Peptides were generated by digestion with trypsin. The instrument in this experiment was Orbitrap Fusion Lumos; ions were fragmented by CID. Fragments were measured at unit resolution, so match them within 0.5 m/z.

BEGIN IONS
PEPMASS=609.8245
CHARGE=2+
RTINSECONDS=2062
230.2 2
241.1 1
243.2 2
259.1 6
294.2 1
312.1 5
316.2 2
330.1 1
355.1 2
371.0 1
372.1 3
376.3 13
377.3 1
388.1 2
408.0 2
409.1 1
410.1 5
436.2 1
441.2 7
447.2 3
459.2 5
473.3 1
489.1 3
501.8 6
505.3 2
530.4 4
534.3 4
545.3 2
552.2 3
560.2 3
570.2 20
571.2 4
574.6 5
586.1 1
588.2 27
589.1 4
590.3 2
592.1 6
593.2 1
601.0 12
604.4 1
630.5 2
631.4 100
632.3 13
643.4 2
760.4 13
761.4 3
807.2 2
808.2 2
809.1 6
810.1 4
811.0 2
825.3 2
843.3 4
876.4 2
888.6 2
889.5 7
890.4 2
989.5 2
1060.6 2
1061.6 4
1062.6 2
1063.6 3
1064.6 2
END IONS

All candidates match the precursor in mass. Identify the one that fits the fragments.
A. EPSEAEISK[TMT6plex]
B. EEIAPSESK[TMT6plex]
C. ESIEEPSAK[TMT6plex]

Chosen: C (ESIEEPSAK[TMT6plex]).

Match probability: 0.99
Ions assigned: 631.4 is y4, 588.2 is b5, 570.2 is b5-H2O, 632.3 is y4 isotope, 760.4 is y5, 376.3 is y1, 601.0 is parent-H2O^2, 889.5 is y6, 441.2 is b4-H2O, 501.8 is y7^2, 312.1 is b3-H2O, 459.2 is b4, 534.3 is y3, 843.3 is b8, 571.2 is b5-H2O isotope, 589.1 is b5 isotope, 447.2 is y2, 761.4 is y5 isotope, 316.2 is y4^2, 890.4 is y6 isotope, 377.3 is y1 isotope